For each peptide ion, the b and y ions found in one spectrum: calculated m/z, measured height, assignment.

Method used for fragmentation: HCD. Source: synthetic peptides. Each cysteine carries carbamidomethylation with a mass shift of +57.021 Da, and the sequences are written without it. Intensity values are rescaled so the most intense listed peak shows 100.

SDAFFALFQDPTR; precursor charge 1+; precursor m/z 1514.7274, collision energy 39
Peak: 175.119 / 30 = y1
Peak: 203.066 / 6 = b2
Peak: 274.103 / 20 = b3
Peak: 276.167 / 3 = y2
Peak: 373.219 / 100 = y3
Peak: 421.172 / 11 = b4
Peak: 488.246 / 1 = y4
Peak: 568.240 / 4 = b5
Peak: 616.305 / 1 = y5
Peak: 639.277 / 6 = b6
Peak: 752.361 / 1 = b7
Peak: 763.373 / 1 = y6
Peak: 947.495 / 1 = y8
Peak: 1312.668 / 5 = y11

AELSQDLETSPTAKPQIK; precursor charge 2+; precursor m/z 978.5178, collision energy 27
Peak: 147.113 / 10 = y1
Peak: 201.087 / 20 = b2
Peak: 314.171 / 16 = b3
Peak: 401.203 / 18 = b4
Peak: 485.308 / 100 = y4
Peak: 613.403 / 26 = y5
Peak: 644.289 / 27 = b6
Peak: 684.440 / 11 = y6
Peak: 714.391 / 12 = y13^2
Peak: 757.373 / 19 = b7
Peak: 821.936 / 44 = y15^2
Peak: 878.478 / 51 = y16^2
Peak: 882.541 / 64 = y8
Peak: 969.573 / 69 = y9
Peak: 987.463 / 12 = b9
Peak: 1070.620 / 76 = y10
Peak: 1199.663 / 54 = y11
Peak: 1312.747 / 27 = y12
Peak: 1427.774 / 31 = y13
Peak: 1642.865 / 10 = y15

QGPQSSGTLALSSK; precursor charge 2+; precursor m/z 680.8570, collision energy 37
Peak: 147.113 / 32 = y1
Peak: 186.087 / 10 = b2
Peak: 234.145 / 49 = y2
Peak: 283.140 / 78 = b3
Peak: 321.177 / 100 = y3
Peak: 411.199 / 7 = b4
Peak: 434.261 / 52 = y4
Peak: 505.298 / 48 = y5
Peak: 588.317 / 13 = y12^2
Peak: 618.382 / 18 = y6
Peak: 719.430 / 9 = y7
Peak: 776.451 / 32 = y8
Peak: 863.483 / 46 = y9
Peak: 950.515 / 69 = y10
Peak: 1078.574 / 9 = y11
Peak: 1175.627 / 8 = y12
Peak: 1214.601 / 2 = b13
Peak: 1232.648 / 4 = y13

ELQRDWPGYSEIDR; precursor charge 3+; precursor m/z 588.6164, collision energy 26
Peak: 175.119 / 11 = y1
Peak: 243.134 / 4 = b2
Peak: 290.146 / 10 = y2
Peak: 310.156 / 5 = y5^2
Peak: 403.230 / 23 = y3
Peak: 414.704 / 8 = b6^2
Peak: 463.230 / 8 = b7^2
Peak: 468.725 / 99 = y8^2
Peak: 491.741 / 6 = b8^2
Peak: 527.294 / 2 = b4
Peak: 532.273 / 29 = y4
Peak: 561.764 / 2 = y9^2
Peak: 573.272 / 6 = b9^2
Peak: 619.305 / 100 = y5
Peak: 642.321 / 18 = b5
Peak: 697.328 / 11 = y11^2
Peak: 761.358 / 42 = y12^2
Peak: 782.368 / 44 = y6
Peak: 817.900 / 5 = y13^2
Peak: 828.400 / 63 = b6
Peak: 839.389 / 84 = y7
Peak: 936.442 / 58 = y8
Peak: 982.474 / 27 = b8
Peak: 1145.537 / 5 = b9